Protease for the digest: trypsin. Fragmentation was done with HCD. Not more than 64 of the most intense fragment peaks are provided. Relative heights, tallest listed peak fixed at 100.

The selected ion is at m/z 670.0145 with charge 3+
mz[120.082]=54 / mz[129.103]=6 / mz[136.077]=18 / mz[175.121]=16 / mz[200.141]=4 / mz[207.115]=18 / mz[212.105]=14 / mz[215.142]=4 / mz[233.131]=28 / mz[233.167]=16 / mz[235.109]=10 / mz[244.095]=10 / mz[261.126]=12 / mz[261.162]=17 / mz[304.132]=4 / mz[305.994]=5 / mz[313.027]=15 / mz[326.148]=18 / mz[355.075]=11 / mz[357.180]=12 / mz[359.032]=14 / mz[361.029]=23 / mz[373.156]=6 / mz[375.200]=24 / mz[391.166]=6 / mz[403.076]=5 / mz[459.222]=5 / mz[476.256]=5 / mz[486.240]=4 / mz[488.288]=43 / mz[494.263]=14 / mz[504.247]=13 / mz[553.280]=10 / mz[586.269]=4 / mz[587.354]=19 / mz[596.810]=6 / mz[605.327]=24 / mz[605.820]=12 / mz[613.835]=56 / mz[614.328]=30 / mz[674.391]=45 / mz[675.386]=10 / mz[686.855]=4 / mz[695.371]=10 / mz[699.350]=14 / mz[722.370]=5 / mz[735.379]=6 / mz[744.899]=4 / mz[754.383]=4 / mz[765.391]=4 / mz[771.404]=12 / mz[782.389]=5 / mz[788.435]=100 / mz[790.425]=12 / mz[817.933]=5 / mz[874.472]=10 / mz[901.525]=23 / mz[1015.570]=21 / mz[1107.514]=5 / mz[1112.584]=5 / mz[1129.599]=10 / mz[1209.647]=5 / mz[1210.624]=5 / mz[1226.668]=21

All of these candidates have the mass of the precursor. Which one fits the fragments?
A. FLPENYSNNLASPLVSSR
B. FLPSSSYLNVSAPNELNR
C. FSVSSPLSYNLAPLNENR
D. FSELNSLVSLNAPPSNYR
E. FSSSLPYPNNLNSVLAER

FSSSLPYPNNLNSVLAER, choice E.

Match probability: 0.99
Identified fragments:
120.082  F immonium
136.077  Y immonium
175.121  y1
207.115  a2
212.105  internal PN
233.131  internal PY-CO
235.109  b2
261.126  internal PY
304.132  b3-H2O
326.148  internal PNN
375.200  y3
391.166  b4-H2O
488.288  y4
504.247  b5-H2O
553.280  internal PNNLN
586.269  internal PYPNN
587.354  y5
605.327  y11-NH3++
613.835  y11++
674.391  y6
686.855  y12-NH3++
695.371  y12++
699.350  internal PYPNNL
735.379  y13-NH3++
754.383  a7
771.404  y7-NH3
782.389  b7
788.435  y7
901.525  y8
1015.570  y9
1107.514  b10
1112.584  y10-NH3
1129.599  y10
1209.647  y11-NH3
1226.668  y11